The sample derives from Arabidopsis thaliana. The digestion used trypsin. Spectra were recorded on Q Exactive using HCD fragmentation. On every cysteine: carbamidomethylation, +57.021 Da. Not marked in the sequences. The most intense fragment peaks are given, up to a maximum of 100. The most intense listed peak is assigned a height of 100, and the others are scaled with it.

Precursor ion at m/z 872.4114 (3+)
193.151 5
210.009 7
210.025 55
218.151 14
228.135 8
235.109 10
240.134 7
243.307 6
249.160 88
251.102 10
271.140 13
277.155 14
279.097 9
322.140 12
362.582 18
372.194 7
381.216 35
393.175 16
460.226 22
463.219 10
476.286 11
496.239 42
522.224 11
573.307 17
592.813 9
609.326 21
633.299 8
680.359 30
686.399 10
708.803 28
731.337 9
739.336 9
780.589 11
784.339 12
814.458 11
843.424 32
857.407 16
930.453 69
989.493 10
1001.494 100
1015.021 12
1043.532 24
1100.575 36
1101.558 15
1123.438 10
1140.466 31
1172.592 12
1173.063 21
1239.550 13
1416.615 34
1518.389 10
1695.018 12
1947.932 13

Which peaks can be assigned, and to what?
218.151: y2+, 381.216: y3+, 496.239: y4+, 609.326: y5+, 680.359: y6+, 843.424: y7+, 930.453: y8+, 1001.494: y9+, 1100.575: y10+, 277.155: b2+, 633.299: b6+, 1416.615: b12+, 708.803: b12++, 249.160: a2+, 228.135: int(IN), 235.109: int(YA), 251.102: int(SY), 279.097: int(DY), 322.140: int(ASY), 393.175: int(ASYA), 463.219: int(YAID)

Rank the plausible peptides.
1. YINGGQFDKDYDVVASYAIDYAK (confident)